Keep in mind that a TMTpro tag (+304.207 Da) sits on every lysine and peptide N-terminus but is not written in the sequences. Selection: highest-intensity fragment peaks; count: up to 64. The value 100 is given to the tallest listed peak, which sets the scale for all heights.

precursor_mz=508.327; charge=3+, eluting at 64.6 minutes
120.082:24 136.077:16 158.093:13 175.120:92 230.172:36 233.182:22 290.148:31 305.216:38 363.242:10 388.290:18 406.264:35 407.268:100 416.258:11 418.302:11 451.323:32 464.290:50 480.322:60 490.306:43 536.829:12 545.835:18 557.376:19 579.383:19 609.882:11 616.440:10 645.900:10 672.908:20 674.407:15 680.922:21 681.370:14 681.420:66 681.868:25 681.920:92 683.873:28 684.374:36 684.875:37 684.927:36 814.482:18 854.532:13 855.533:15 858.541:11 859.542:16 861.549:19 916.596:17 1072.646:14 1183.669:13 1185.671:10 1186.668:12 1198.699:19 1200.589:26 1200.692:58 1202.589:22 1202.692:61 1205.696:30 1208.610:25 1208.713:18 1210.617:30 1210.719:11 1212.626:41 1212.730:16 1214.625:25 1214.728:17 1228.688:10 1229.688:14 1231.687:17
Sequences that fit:
1) RLEQIQK: probable, 85%
2) LREQIQK: outside chance, 5%
The peaks leave doubt about the order of one residue pair.
Chemical formula: C55[13C]14H121N15[15N]4O18; Calculated mass: 1521.9488 Da; Bond coverage: 3 of 6; Residues the ladder does not order: R1-Q4
Interpreted peaks (first sequence):
mz,ion
451.323,y1
579.383,y2
416.258,b4²⁺
1072.646,b6
536.829,b6²⁺
557.376,b2-NH3
814.482,b4-NH3
464.290,b5-NH3²⁺
305.216,intact tag

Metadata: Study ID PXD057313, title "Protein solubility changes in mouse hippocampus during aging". The sample was sourced from Mus musculus. Sample details: run type: fraction series; material: hippocampus; fraction: 1. The sample was digested using trypsin. Tandem mass spectra were obtained on Orbitrap Exploris 480 by means of HCD fragmentation.